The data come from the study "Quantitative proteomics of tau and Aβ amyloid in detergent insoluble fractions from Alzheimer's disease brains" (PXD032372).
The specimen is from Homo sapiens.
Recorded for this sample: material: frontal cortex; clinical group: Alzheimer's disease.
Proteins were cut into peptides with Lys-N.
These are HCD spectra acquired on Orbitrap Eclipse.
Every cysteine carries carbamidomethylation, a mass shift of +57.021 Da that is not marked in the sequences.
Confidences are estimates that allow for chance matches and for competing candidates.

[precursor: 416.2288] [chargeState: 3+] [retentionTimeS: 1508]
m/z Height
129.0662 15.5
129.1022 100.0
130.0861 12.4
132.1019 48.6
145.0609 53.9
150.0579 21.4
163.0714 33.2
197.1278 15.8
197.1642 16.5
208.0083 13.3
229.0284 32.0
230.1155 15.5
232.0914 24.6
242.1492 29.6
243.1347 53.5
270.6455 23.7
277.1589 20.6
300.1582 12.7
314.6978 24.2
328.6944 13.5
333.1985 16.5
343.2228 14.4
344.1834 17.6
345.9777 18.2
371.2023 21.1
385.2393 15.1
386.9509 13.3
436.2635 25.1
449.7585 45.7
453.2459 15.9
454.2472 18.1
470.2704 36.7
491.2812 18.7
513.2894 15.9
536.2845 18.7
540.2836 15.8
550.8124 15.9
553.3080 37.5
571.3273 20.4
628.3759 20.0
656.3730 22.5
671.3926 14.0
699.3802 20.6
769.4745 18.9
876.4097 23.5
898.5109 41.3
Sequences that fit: {"KRSGQVLEVSGS": "fairly confident"}
Modifications: none
Calculated mass: 1245.6677 Da
Bonds covered: 5 of 11
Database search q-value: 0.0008
Annotated peaks: 163.0714 = y2 | 656.3730 = b6 | 328.6944 = b6++ | 769.4745 = b7 | 385.2393 = b7++ | 898.5109 = b8 | 449.7585 = b8++ | 571.3273 = b11++ | 145.0609 = y2-H2O | 232.0914 = y3-H2O | 540.2836 = b5-NH3 | 270.6455 = b5-NH3++